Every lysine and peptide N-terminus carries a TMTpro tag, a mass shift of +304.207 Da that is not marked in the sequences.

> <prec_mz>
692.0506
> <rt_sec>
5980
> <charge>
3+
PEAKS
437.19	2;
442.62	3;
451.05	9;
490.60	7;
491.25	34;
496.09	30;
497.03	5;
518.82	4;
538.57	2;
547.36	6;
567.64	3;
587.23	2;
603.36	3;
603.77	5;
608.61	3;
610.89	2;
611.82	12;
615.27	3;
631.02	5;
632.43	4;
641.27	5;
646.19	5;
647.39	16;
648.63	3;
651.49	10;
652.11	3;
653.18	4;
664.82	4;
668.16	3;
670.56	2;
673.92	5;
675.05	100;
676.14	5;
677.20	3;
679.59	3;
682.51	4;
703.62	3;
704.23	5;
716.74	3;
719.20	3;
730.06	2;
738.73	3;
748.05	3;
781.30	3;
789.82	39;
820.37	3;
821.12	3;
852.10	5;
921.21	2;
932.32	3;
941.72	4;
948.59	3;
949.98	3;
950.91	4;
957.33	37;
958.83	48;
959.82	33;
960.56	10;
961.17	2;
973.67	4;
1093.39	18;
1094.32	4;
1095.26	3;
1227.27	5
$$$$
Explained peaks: 496.09 y4; 668.16 y6 +GD; 781.30 y7 +I; 1093.39 y10 +IQA; 611.82 b5++; 647.39 b6++ +A; 789.82 b9++ +IGD; 497.03 y4 isotope; 1094.32 y10 isotope
Best candidate: KEDIQAIGDSSFR, very high
Mods: only the fixed ones | Chemical formula: C78[13C]14H150N20[15N]4O29 | Calculated mass: 2073.1352 Da | Error: -2.5 ppm | Intensity explained: 22% | Cleavages seen: 5 of 12 | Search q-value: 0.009

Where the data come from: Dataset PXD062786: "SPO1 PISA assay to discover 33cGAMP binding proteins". organism=Bacillus phage SPO1. The sample: material: phage-infected cell lysate; extract: soluble protein after heat treatment (PISA); multiplexed conditions: buffer control, 3′3′-cGAMP 200 µM, 3′3′-cGG 200 µM; heat gradient 48–58 °C. The proteins had been digested by trypsin. Measured on Orbitrap Eclipse (CID). Fragments were measured at unit resolution, so match them within 0.5 m/z.